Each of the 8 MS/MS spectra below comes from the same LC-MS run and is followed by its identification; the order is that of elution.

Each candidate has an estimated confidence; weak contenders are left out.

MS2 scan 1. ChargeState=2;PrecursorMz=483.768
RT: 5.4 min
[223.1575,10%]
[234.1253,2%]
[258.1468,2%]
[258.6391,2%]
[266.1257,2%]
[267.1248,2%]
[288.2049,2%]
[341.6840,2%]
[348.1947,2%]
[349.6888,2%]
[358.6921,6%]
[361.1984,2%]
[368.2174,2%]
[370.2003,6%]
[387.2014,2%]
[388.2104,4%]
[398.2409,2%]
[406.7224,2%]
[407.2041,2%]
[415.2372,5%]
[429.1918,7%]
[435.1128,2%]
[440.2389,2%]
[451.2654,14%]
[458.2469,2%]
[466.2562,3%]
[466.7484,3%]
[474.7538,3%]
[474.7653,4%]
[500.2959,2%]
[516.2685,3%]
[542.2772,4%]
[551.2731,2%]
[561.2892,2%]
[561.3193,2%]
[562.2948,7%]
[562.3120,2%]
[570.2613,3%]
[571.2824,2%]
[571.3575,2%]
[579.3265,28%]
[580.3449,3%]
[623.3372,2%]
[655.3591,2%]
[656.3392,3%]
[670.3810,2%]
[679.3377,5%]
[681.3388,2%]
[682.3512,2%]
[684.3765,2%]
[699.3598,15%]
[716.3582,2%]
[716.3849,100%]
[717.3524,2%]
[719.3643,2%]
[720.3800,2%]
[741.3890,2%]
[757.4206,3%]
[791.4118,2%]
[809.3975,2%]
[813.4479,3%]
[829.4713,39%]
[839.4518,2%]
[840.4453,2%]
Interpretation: HLHQYLR
How sure: very high
Next best: none
Interpreted peaks: y5 716.3849, y6 829.4713, y4 579.3265, y5-NH3 699.3598, y3 451.2654, a2 223.1575, y4-NH3 562.2948, int. HQY 429.1918, b3-H2O 370.2003, y5++ 358.6921, b5 679.3377, y6++ 415.2372, b3 388.2104, prec-H2O++ 474.7653, int. LHQY 542.2772, b4 516.2685, y6-NH3++ 406.7224, y4-H2O 561.3193, int. HQ 266.1257, y2 288.2049, b4++ 258.6391

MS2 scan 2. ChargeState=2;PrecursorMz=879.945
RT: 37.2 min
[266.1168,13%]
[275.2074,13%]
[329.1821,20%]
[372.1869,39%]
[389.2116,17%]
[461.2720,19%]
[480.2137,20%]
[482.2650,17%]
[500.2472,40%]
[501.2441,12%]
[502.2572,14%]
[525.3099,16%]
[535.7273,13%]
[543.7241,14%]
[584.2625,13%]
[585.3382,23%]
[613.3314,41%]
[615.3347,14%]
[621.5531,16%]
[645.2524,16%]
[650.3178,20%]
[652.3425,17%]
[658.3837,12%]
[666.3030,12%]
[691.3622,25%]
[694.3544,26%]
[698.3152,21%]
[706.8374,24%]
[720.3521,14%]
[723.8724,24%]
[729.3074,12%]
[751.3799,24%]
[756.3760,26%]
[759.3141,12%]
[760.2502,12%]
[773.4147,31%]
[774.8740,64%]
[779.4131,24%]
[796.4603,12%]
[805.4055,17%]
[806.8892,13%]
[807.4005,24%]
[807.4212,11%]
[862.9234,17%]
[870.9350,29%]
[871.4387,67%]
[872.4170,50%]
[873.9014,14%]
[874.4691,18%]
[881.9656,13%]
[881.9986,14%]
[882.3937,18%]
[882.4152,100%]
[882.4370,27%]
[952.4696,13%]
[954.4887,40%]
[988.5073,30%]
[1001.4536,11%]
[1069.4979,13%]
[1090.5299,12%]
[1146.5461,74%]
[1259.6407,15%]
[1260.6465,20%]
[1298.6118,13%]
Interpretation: SGLNQIGHFNTENVTK
How sure: very high
Next best: none
Interpreted peaks: y10 1146.5461, prec-NH3++ 871.4387, b6 613.3314, b5 500.2472, b9 954.4887, b4 372.1869, prec-H2O++ 870.9350, b14++ 756.3760, y12++ 694.3544, y6 691.3622, b8 807.4005, a8 779.4131, y13++ 751.3799, b13++ 706.8374, a6 585.3382, b13-NH3++ 698.3152, y11 M+1 1260.6465, y4 461.2720, y7 805.4055, b7-H2O 652.3425, y11 1259.6407, b12 1298.6118, b15++ 806.8892, y8 952.4696

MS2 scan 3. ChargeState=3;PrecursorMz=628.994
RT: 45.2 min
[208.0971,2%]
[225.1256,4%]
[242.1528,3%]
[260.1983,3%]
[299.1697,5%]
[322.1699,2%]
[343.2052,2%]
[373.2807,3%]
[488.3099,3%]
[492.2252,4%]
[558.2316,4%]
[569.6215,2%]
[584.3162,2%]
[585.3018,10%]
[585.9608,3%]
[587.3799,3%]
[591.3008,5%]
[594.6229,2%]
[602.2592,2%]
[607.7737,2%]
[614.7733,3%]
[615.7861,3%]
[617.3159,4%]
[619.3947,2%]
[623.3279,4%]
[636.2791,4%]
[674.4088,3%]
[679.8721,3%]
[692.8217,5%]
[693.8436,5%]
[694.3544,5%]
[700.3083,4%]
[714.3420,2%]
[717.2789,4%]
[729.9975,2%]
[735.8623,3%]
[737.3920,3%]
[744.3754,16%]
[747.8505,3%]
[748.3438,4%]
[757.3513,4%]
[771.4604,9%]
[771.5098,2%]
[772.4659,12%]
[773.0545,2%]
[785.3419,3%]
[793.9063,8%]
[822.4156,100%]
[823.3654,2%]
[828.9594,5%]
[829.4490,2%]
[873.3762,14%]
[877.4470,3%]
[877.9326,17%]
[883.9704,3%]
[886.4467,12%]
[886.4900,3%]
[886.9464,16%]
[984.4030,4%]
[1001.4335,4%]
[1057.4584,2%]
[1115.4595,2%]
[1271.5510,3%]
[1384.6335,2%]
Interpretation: LQGVTNDRDDPSVDLIK
How sure: very high
Next best: none
Interpreted peaks: y15++ 822.4156, y16-NH3++ 877.9326, y13++ 744.3754, y16++ M+1 886.9464, y16++ 886.4467, y7 771.4604, y14++ 793.9063, b3 299.1697, y12++ 693.8436, y16+++ 591.3008, prec-NH3+++ 623.3279, b14-NH3++ 748.3438, b2-NH3 225.1256, y6 674.4088, y3 373.2807, b2 242.1528, b14-H2O++ 747.8505, y16-H2O++ 877.4470, y13-NH3++ 735.8623, y2 260.1983, y4 488.3099, y5 587.3799, y8 886.4900

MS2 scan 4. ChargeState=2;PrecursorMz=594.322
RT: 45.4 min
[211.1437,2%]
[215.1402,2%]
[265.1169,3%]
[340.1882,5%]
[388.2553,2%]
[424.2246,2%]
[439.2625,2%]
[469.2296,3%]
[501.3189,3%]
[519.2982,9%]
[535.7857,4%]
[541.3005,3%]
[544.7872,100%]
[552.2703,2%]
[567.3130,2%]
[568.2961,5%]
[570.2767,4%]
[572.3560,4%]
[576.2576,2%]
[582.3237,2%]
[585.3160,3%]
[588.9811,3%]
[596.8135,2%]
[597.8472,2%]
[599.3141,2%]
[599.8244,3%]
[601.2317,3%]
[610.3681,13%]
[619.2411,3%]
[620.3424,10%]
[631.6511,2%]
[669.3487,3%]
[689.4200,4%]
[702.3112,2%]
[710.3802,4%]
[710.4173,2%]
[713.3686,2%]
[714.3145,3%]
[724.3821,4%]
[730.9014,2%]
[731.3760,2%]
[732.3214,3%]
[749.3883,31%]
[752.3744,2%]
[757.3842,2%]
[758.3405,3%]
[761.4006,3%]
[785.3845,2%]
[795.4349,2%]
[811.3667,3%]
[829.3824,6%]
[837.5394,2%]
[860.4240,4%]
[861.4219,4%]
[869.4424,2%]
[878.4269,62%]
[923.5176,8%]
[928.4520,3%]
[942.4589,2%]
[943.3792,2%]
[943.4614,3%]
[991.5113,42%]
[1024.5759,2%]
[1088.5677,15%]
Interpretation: VPIEETMGALK
How sure: very high
Next best: none
Interpreted peaks: y10++ 544.7872, y8 878.4269, y9 991.5113, y7 749.3883, y10 1088.5677, y6 620.3424, y5 519.2982, b5 568.2961, int. PIE 340.1882, y10-H2O++ 535.7857, int. PIEET 570.2767, y8-H2O 860.4240, b9 928.4520, prec-H2O++ 585.3160, int. PIEE 469.2296, b6 669.3487, y4 388.2553, y7-H2O 731.3760, int. PI 211.1437, b4 439.2625

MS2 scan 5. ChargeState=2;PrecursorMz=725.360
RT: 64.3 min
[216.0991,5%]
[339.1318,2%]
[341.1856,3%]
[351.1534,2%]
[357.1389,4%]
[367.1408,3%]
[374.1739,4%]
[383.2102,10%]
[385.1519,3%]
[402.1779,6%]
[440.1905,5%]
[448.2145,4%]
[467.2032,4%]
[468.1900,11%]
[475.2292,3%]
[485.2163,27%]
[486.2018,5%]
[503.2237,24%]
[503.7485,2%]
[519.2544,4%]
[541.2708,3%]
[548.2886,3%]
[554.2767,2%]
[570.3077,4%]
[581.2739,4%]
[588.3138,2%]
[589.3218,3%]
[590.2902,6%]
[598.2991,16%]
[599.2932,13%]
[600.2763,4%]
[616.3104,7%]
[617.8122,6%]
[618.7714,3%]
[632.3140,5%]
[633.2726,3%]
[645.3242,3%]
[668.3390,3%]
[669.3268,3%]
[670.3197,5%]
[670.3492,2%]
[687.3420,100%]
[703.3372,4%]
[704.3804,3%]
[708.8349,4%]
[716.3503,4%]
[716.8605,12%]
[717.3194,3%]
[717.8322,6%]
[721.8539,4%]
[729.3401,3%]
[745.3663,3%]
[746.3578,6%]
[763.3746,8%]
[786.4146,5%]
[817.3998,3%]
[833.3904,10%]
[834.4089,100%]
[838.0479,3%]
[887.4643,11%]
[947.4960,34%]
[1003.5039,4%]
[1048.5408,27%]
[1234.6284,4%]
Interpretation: TNWTIFPAATDGR
How sure: very high
Next best: none
Interpreted peaks: y7 687.3420, y8 834.4089, y9 947.4960, b4-H2O 485.2163, y10 1048.5408, b4 503.2237, b5-H2O 598.2991, b6 763.3746, b5 616.3104, b3 402.1779, b6-NH3 746.3578, y11++ 617.8122, y6 590.2902, b2 216.0991, b4-NH3 486.2018, y7-NH3 670.3197, prec-H2O++ 716.3503, y11 1234.6284, y5 519.2544, y4 448.2145, b6-H2O 745.3663, int. WTIF 548.2886, y7-H2O 669.3268, a4 475.2292, b3-NH3 385.1519, a5 588.3138

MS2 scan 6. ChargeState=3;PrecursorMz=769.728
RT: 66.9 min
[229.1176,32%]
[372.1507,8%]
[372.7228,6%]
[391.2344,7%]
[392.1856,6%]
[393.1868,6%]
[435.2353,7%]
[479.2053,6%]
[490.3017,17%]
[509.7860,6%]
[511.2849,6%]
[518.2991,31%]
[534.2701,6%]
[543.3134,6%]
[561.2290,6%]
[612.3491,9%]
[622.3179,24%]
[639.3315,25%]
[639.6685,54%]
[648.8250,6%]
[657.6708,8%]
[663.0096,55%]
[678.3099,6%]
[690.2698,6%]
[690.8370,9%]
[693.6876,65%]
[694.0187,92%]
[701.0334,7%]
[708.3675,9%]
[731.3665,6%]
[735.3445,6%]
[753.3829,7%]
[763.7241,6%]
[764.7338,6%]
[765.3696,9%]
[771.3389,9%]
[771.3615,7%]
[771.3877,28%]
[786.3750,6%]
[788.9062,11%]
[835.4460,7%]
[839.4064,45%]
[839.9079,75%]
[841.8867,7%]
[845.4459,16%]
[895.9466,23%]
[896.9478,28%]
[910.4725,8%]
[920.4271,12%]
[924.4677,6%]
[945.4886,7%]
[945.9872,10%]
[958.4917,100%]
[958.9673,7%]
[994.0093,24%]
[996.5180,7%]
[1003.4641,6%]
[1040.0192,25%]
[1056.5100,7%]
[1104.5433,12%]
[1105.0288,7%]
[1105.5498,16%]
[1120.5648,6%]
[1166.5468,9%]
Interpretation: VEYPELAEIQNDRPETYLK
How sure: high
Next best: none
Interpreted peaks: y16++ 958.4917, y17+++ M+1 694.0187, y17+++ 693.6876, y16+++ M+1 639.6685, b2 229.1176, y17++ 1040.0192, y16+++ 639.3315, y14++ 845.4459, y18++ 1104.5433, y13++ 788.9062, y12++ 753.3829, b6 731.3665, b3 392.1856, prec-H2O+++ 763.7241

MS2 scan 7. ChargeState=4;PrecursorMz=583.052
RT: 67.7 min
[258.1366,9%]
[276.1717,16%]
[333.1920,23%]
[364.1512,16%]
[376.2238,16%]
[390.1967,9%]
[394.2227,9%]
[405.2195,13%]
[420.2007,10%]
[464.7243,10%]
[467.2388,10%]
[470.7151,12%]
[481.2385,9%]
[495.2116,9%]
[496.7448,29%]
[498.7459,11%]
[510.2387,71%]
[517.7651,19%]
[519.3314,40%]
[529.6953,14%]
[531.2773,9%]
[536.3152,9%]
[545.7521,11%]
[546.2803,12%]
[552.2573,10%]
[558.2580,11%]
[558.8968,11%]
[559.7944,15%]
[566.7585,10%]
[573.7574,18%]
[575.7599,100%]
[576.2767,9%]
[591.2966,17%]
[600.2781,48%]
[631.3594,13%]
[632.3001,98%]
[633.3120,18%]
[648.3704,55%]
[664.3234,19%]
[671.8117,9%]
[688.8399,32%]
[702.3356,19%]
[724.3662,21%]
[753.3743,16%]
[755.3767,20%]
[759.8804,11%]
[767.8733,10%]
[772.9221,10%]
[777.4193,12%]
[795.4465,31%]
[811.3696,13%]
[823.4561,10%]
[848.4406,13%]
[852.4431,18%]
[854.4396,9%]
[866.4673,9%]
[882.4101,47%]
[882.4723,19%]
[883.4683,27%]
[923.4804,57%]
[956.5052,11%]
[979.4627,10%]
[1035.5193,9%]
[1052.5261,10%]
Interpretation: HFTVDPNAHMLIASFEFKPK
How sure: very high
Next best: none
Interpreted peaks: b10++ 575.7599, b11++ 632.3001, b9++ 510.2387, y5 648.3704, b5 600.2781, b8 882.4101, y4 519.3314, b12++ 688.8399, y6 795.4465, b13++ 724.3662, int. PNAHML 664.3234, y7 882.4723, int. FK 276.1717, int. SFE 364.1512, b7 811.3696, y6-H2O 777.4193, b17++ 979.4627, b4-H2O 467.2388, b14++ 767.8733, b10-H2O++ 566.7585, int. PNAH 420.2007

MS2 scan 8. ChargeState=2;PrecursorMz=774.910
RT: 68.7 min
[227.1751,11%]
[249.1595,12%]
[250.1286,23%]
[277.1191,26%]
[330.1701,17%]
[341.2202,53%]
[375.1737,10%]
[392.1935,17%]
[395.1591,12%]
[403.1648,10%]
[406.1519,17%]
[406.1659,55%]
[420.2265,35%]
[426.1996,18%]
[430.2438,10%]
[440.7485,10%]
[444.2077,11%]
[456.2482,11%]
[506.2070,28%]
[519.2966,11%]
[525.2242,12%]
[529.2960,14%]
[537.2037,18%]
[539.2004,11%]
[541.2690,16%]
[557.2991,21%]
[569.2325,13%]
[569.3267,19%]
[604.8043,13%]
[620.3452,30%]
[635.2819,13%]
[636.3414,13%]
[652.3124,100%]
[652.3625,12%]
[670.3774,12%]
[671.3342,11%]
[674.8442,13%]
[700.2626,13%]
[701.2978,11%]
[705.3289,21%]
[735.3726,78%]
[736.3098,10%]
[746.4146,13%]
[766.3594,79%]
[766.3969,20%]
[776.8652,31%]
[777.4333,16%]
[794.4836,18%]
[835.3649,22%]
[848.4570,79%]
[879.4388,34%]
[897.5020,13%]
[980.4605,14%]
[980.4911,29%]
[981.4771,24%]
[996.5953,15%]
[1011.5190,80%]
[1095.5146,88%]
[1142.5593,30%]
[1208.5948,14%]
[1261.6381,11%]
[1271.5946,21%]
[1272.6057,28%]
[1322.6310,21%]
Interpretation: IINIDTLNPYMNK
How sure: very high
Next best: none
Interpreted peaks: y5 652.3124, y9 1095.5146, y6 766.3594, b3 341.2202, y7 879.4388, y8 980.4911, int. NPYM 506.2070, y11 1322.6310, prec-NH3++ 766.3969, b5 569.3267, y3 392.1935, y10 1208.5948, y10++ 604.8043, b8 897.5020, y5-NH3 635.2819, b6 670.3774, b6-H2O 652.3625, int. INID 456.2482, b2 227.1751, int. NIDT 444.2077, y3-NH3 375.1737
Further peaks fit a co-eluting peptide: FEEMYLDTVC[+57.0215]LK [z=2] - b2 277.1191, y3 420.2265, y4 519.2966, b4 537.2037, y5 620.3452, b5 700.2626, y6 735.3726, y7 848.4570, y8 1011.5190, y9 1142.5593, y10 1271.5946

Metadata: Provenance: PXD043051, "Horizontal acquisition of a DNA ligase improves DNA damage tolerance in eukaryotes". The specimen is from Adineta vaga. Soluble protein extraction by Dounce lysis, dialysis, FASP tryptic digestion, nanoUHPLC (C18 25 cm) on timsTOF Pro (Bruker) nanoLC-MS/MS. The peptides come from proteins digested with trypsin. These spectra were measured on timsTOF Pro.